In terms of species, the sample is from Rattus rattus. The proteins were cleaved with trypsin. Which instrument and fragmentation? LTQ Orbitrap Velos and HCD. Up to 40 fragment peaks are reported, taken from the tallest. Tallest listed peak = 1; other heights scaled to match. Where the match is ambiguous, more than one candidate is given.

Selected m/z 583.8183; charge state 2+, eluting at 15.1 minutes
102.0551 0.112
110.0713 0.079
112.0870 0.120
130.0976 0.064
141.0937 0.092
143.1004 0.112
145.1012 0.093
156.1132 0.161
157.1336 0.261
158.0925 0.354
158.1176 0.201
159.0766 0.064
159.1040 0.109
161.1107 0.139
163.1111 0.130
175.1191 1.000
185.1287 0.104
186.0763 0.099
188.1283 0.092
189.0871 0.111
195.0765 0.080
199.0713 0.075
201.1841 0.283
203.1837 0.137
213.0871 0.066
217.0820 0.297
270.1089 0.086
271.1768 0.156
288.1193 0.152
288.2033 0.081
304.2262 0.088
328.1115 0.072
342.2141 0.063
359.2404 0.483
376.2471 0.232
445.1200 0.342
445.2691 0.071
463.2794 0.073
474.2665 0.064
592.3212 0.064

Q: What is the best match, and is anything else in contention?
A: (itraq8)-ASETDALR
Confidence: very high

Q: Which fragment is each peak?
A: E immonium (102.0551), R-NH3 immonium (112.0870), internal AL-CO (157.1336), y1-NH3 (158.0925), y1 (175.1191), internal AL (185.1287), internal SE-CO (189.0871), internal SE-H2O (199.0713), internal SE (217.0820), internal TDA-H2O (270.1089), y2-NH3 (271.1768), internal TDA (288.1193), y2 (288.2033), y3-NH3 (342.2141), y3 (359.2404), b1 (376.2471), b2-H2O (445.2691), b2 (463.2794), y4 (474.2665), b3 (592.3212)

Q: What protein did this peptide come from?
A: Eukaryotic translation initiation factor 4 gamma, 3 (Eif4g3, A0A8I6A378, Rattus norvegicus), residues 1270 to 1277.